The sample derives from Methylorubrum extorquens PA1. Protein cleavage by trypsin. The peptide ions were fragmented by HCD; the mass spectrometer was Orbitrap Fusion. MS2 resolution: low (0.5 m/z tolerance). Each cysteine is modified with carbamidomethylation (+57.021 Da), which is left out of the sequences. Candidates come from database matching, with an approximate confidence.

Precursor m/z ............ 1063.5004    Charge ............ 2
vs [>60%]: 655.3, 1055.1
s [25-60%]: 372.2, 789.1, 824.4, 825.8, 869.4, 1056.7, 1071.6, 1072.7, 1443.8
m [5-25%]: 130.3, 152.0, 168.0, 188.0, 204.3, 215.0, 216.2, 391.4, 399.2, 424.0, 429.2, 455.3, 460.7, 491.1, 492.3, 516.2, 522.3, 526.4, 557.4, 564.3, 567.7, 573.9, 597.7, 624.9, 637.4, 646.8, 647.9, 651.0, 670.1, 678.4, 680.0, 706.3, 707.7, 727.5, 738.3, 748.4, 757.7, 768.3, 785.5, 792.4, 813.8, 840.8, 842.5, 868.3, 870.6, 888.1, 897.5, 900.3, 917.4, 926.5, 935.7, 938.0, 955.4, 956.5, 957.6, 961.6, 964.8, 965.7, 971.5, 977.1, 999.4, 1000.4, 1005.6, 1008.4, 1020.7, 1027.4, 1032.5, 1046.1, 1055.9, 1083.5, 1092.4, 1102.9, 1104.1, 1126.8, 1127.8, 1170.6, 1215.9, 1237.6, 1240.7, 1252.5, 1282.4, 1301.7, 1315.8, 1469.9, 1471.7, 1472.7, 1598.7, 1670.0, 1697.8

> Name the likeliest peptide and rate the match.
AGENEREAVVANCAPEGPAGK
Assignment confidence: very high

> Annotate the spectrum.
[(204.3, "y2+"), (372.2, "b4+ or y4+"), (429.2, "y5+"), (637.4, "y7-H2O+"), (655.3, "y7+"), (768.3, "b7-H2O+"), (868.3, "y9-H2O+"), (956.5, "b9+"), (1071.6, "y11+"), (1072.7, "y11+ isotope"), (1126.8, "b11+"), (1127.8, "b11+ isotope"), (1170.6, "y12+"), (1240.7, "b12+"), (1252.5, "y13-NH3+"), (1469.9, "y15+"), (1471.7, "b14+"), (1472.7, "b14+ isotope"), (1697.8, "b16+")]

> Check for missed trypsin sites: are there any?
1 found, after R6.

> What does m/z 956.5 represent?
mz=956.5; ion=b9+; description=the first 9 residues (AGENEREAV), charge 1+